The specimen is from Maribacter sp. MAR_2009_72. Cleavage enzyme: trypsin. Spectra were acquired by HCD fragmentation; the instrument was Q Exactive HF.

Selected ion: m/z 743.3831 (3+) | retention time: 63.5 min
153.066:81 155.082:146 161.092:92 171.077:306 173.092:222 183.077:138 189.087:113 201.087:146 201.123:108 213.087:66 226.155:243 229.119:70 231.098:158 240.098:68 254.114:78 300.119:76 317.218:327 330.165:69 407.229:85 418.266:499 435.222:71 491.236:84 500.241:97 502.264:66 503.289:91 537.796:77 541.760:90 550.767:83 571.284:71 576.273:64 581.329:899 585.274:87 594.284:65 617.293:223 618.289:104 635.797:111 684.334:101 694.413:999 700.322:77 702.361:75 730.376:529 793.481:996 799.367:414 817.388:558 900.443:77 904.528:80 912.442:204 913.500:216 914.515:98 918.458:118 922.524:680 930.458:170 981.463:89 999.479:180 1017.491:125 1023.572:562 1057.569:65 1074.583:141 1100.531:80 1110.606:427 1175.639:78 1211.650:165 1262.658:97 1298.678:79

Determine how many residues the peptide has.
20 residues long.

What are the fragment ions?
317.22 (y(3) +GIK) | 418.27 (y(4) +T) | 581.33 (y(5) +Y) | 694.41 (y(6) +L) | 793.48 (y(7) +V) | 922.52 (y(8) +E) | 1023.57 (y(9) +T) | 1110.61 (y(10) +S) | 1211.65 (y(11) +T) | 1298.68 (y(12) +S) | 201.09 (b(2) +EA) | 930.46 (b(8)) | 1017.49 (b(9) +S) | 201.12 (y(4)-NH3^2+) | 503.29 (y(9)-H2O^2+) | 183.08 (b(2)-H2O) | 684.33 (b(6)-H2O) | 799.37 (b(7)-H2O) | 912.44 (b(8)-H2O) | 999.48 (b(9)-H2O) | 500.24 (b(9)-H2O^2+) | 1100.53 (b(10)-H2O) | 550.77 (b(10)-H2O^2+) | 594.28 (b(11)-H2O^2+) | 173.09 (a(2)) | 161.09 (int. ST-CO) | 171.08 (int. ST-H2O) | 189.09 (int. ST) | 213.09 (int. TE-H2O) | 226.16 (int. PK) | 229.12 (int. DL) | 231.10 (int. TE) | 330.17 (int. TEV) | 435.22 (int. LYTG) | 502.26 (int. PKFE) | 617.29 (int. PKFED) | 730.38 (int. PKFEDL)

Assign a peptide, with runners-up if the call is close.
{"EAPKFEDLSTSTEVLYTGIK": 0.99}

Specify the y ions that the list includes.
y3, y4, y5, y6, y7, y8, y9, y10, y11 and y12.

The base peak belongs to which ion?
It is y(6) at m/z 694.413: the last 6 residues (LYTGIK), charge 1+.

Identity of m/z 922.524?
m/z: 922.524 | Ion: y(8) | Description: the last 8 residues (EVLYTGIK), charge 1+